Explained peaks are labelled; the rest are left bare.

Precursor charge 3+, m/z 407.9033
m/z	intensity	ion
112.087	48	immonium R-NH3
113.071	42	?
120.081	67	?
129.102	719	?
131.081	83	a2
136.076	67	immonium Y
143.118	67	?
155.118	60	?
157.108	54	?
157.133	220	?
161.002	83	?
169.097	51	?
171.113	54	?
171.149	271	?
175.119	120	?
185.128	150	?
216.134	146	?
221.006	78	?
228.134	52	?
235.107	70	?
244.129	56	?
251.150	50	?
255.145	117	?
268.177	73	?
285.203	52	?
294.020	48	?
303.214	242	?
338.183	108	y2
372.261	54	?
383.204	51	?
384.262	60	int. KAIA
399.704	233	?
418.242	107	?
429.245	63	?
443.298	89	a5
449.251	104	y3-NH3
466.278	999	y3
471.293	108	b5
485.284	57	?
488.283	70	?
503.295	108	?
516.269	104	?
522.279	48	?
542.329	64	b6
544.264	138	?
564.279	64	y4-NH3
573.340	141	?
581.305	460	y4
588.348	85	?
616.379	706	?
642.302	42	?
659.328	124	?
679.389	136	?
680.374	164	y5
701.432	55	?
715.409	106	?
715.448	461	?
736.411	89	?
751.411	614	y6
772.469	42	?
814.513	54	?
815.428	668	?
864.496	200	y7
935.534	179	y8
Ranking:
1. ASKAIAVDKRY (prob. 0.99)
PTMs: none
Intensity explained: 34%
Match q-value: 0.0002
Neutral mass: 1220.688 Da
Cleavage: one end was not made by the enzyme
Residues whose order the peaks leave open: A1-K3, R10-Y11

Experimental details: Sampled organism(s): Caenorhabditis elegans. Sample details: strain: syp-4::ha(ie29); gfp::cosa-1(meIs8); genotype: HA-tagged SYP-4, GFP-tagged COSA-1; material: meiotic nuclei from germline; time: young adult (48 hours after L1); medium: peptone-enriched nematode growth medium with E. coli OP50; treatment: bait: anti-HA antibody (SYP-4::HA); extract: anti-HA immunoprecipitation, in-gel digestion. Proteins were digested with chymotrypsin.